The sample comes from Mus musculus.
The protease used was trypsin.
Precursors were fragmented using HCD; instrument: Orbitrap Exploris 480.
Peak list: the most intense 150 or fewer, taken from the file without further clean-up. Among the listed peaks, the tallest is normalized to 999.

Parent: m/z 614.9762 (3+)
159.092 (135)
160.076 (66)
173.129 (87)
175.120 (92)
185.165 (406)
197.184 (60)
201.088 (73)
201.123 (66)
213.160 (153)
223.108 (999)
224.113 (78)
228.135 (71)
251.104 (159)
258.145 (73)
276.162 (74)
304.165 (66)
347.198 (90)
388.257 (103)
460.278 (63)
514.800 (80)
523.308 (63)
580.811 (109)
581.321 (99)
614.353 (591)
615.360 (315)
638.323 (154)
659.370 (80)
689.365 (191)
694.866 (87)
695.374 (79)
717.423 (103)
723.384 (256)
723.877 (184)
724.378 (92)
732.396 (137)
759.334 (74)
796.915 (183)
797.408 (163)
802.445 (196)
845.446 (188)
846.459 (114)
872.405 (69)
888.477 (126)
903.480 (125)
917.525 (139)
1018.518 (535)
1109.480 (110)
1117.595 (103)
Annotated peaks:
mz,ion
347.198,y3 +AEK
460.278,y4 +I
717.423,y6 +KE
917.525,y8 +SI
523.308,y9++ +Q
580.811,y10++ +D
638.323,y11++ +D
694.866,y12++ +L
723.384,y13++ +G
796.915,y14++ +F
251.104,b2 +SY
258.145,y2-H2O
1109.480,b10-NH3
223.108,a2
173.129,int(SI-CO)
201.088,int(AE)
201.123,int(SI)
224.113,a2 M+1
695.374,y12++ M+1
Likeliest peptide: SYFGLDDQSIKEIAEK
Confidence: very strong, 99%
Not ruled out: -
Modifications: none; Calculated monoisotopic mass: 1841.9047 Da; Intensity explained: 39%; Bonds covered: 10 of 15; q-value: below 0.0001; From protein: Interferon gamma inducible protein 47 (Ifi47, Q99M59); Species: Mus musculus; Precursor neutral mass: 1841.907 Da; Order not shown by the fragments: S1-Y2, S9-I10, K11-E12, A14-K16